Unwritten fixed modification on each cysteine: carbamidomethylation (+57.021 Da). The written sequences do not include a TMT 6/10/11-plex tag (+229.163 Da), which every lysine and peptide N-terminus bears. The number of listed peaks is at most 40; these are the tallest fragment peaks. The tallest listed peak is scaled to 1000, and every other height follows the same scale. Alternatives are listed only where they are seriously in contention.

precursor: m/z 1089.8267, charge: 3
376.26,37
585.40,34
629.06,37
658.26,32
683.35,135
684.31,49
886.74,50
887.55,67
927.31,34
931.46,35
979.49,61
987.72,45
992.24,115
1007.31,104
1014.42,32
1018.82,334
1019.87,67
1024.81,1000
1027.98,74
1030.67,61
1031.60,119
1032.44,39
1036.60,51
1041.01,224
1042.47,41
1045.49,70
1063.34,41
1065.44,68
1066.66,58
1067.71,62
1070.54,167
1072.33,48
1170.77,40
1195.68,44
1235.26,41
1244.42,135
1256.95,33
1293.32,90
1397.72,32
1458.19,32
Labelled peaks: y1 +K 376.26, y4 +PPI 683.35, y6^2 +KE 585.40, y7^2 +S 629.06, y13^2 1027.98, b4 658.26, b7 +SGE 931.46, b18^2 1293.32, y13-H2O^2 1018.82, y14-H3PO4^2 1036.60, b16-H2O^2 1041.01, b18-H3PO4^2 1244.42, a8 1070.54, y4 isotope 684.31
Possible sequences:
1) NSVQSGES(ph)DS(ph)DEEEESKEPPIK [0.45]
2) NSVQSGES(ph)DSDEEEES(ph)KEPPIK [0.15]
3) NSVQS(ph)GES(ph)DSDEEEESKEPPIK [0.10]
4) NSVQS(ph)GESDS(ph)DEEEESKEPPIK [0.05]
Precursor neutral mass: 3266.458 Da

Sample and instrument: The specimen is from Homo sapiens. The peptides result from digestion with trypsin. Instrument and fragmentation method: Orbitrap Fusion Lumos, CID. Low-resolution MS/MS; allow 0.5 m/z on fragment masses.